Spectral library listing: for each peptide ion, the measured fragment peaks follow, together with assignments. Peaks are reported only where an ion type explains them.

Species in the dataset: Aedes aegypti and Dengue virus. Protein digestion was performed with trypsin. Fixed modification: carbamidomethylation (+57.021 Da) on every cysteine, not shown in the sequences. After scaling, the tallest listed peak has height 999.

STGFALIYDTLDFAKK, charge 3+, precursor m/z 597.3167
129.102 999 y1-H2O
130.086 35 y1-NH3
136.076 349 immonium Y
147.113 109 y1
161.092 306 a2
171.076 140 b2-H2O
189.086 202 b2
228.097 133 b3-H2O
246.109 24 b3
275.207 104 y2
276.133 493 internal GFA
306.146 25 internal TGF
332.196 32 internal FAL
346.244 117 y3
361.222 44 y6^2
362.135 21 internal YDT-H2O
380.143 26 internal YDT
389.218 189 internal GFAL
446.202 28 b5-H2O
460.246 23 y8-H2O^2
493.310 182 y4
608.340 113 y5
721.419 66 y6
822.474 155 y7
919.495 35 y8-H2O
937.501 215 y8
1082.558 45 y9-H2O
1100.559 527 y9
1213.638 194 y10
Confidence: firm

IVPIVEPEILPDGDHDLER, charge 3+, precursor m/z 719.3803
175.118 106 y1
185.164 253 a2
213.159 116 b2
310.211 210 b3
335.168 31 y5^2
340.186 412 internal PEI
385.133 23 internal PDGD
417.244 104 y3
421.190 56 y7^2
439.254 276 internal PIVE
453.269 117 internal PEIL
455.211 25 internal VEPE
469.230 47 internal EPEI
518.226 26 y9-H2O^2
527.231 287 y9^2
532.270 50 y4
583.774 79 y10^2
665.348 154 internal PIVEPE
669.329 220 y5
753.362 167 y13^2
808.881 33 y14-H2O^2
841.377 201 y7
867.415 22 y15^2
956.401 79 y8
1035.449 58 y9-H2O
1053.456 999 y9
1166.539 199 y10
1279.629 73 y11
1505.719 149 y13
Confidence: firm